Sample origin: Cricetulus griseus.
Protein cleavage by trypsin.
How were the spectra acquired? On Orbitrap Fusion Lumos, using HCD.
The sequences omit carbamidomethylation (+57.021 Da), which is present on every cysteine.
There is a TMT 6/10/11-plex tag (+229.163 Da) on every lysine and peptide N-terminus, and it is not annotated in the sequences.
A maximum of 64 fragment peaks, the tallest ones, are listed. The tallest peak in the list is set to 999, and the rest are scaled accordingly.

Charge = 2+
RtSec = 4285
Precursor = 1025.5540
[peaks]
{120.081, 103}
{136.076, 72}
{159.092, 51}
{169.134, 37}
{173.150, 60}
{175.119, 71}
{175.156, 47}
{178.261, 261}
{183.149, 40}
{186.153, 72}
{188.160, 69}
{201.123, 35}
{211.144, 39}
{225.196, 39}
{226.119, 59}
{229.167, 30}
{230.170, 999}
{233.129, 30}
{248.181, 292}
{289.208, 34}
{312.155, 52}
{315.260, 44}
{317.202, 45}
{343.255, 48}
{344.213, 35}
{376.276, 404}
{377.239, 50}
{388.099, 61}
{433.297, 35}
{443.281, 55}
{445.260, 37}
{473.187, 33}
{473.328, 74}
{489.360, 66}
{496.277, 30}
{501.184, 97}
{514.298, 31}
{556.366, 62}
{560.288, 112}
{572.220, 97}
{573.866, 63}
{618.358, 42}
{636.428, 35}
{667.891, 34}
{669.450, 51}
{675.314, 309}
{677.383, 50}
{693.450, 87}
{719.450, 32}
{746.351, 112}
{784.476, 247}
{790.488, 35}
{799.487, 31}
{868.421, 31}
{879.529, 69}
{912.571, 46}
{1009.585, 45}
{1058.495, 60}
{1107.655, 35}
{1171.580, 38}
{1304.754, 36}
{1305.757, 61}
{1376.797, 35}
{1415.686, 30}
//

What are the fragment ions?
| m/z | ion |
|---|---|
| 376.276 | y1 |
| 489.360 | y2 |
| 636.428 | y3 |
| 693.450 | y4 |
| 879.529 | y5 |
| 1304.754 | y10 |
| 317.202 | b1 |
| 445.260 | b2 |
| 560.288 | b3 |
| 675.314 | b4 |
| 746.351 | b5 |
| 1058.495 | b9 |
| 1171.580 | b10 |
| 289.208 | a1 |
| 120.081 | immonium F |
| 159.092 | immonium W |
| 230.170 | intact tag |

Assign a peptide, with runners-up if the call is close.
SQDDAPTGGIWGFIK (0.99)
Further peaks fit a co-eluting peptide: NVLLDPQLVPGGGASEMAVAHALTEK [z=3] - b2 443.281, b3 556.366, b4 669.450, y4 719.450, b5 784.476, y5 790.488, b7 1009.585